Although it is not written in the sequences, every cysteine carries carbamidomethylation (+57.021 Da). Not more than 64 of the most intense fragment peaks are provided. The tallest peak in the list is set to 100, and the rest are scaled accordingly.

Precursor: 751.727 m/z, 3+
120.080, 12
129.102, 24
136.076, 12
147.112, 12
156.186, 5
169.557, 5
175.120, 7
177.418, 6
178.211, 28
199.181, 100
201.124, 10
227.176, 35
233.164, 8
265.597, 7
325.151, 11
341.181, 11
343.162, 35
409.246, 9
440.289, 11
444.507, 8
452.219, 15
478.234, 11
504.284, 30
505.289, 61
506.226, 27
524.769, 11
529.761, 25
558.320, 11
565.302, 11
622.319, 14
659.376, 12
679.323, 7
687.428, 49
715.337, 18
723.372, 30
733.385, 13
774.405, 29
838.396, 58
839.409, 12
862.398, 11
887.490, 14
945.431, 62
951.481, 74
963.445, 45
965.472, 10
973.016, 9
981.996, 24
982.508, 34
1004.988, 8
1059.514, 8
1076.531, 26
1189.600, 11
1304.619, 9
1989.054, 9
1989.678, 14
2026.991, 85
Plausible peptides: {"IIPN[+0.9840]KSEGTFTIIDTGIGM[+15.9949]TK": "85%"}
Modifications: deamidation on N4 and oxidation on M19
Molecular formula: C99H165N23O34S
Intensity explained: 42%
Cleavages seen: 10 of 20
Organism: Trichoplusia ni
Neutral mass: 2252.159 Da
Matched peaks:
120.080, 12 = imm. F
129.102, 24 = y1-H2O
136.076, 12 = ?
147.112, 12 = y1
156.186, 5 = ?
169.557, 5 = ?
175.120, 7 = ?
177.418, 6 = ?
178.211, 28 = ?
199.181, 100 = a2
201.124, 10 = ?
227.176, 35 = b2
233.164, 8 = ?
265.597, 7 = ?
325.151, 11 = ?
341.181, 11 = internal PN[+0.9840]K
343.162, 35 = ?
409.246, 9 = ?
440.289, 11 = ?
444.507, 8 = ?
452.219, 15 = y4
478.234, 11 = ?
504.284, 30 = ?
505.289, 61 = ?
506.226, 27 = ?
524.769, 11 = ?
529.761, 25 = ?
558.320, 11 = y6-CH4SO
565.302, 11 = y5
622.319, 14 = y6
659.376, 12 = ?
679.323, 7 = ?
687.428, 49 = ?
715.337, 18 = ?
723.372, 30 = y7
733.385, 13 = ?
774.405, 29 = ?
838.396, 58 = y8
839.409, 12 = ?
862.398, 11 = ?
887.490, 14 = ?
945.431, 62 = ?
951.481, 74 = y9
963.445, 45 = ?
965.472, 10 = y18++
973.016, 9 = ?
981.996, 24 = ?
982.508, 34 = ?
1004.988, 8 = y19-H2O++
1059.514, 8 = ?
1076.531, 26 = ?
1189.600, 11 = b11
1304.619, 9 = ?
1989.054, 9 = ?
1989.678, 14 = ?
2026.991, 85 = y19

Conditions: The study covers Spodoptera frugiperda and Trichoplusia ni. Recorded for this sample: strain: High Five; material: cells; extract: tryptic peptides, high pH reversed-phase prefractionated; method: MaxQuant Andromeda peak list, HCD FTMS. The proteins underwent trypsin digestion. Fragment m/z values are singly charged equivalents where a charge could be assigned, and as recorded otherwise.